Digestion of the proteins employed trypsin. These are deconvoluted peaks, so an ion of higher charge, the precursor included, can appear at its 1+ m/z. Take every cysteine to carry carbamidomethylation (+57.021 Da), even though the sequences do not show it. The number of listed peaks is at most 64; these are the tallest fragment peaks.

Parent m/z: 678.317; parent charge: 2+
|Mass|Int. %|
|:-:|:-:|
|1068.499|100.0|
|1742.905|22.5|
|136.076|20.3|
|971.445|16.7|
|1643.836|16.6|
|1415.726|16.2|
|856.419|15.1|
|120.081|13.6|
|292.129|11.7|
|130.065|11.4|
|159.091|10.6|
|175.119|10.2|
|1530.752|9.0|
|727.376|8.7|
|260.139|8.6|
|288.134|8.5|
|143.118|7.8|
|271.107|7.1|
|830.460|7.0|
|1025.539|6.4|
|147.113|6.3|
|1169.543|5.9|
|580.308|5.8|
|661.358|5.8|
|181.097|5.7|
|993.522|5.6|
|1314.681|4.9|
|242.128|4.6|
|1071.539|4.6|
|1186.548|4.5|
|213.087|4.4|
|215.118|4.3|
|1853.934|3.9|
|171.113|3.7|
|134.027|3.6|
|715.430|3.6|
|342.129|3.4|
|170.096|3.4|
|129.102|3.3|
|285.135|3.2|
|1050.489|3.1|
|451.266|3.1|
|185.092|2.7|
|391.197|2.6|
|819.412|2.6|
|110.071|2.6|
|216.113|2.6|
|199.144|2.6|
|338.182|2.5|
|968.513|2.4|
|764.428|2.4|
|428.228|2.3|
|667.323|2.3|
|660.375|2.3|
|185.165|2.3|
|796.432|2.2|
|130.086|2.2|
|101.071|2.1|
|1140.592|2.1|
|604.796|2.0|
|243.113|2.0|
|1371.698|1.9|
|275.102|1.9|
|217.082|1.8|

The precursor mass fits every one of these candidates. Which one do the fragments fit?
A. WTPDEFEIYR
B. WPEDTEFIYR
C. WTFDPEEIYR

Option A, WTPDEFEIYR.

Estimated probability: 0.99
Annotated peaks: 175.119 y1 | 338.182 y2 | 451.266 y3 | 580.308 y4 | 727.376 y5 | 856.419 y6 | 971.445 y7 | 1068.499 y8 | 1169.543 y9 | 288.134 b2 | 1050.489 y8-H2O | 260.139 a2 | 185.092 int(PD-CO) | 213.087 int(PD) | 342.129 int(PDE) | 120.081 immonium F | 136.076 immonium Y | 159.091 immonium W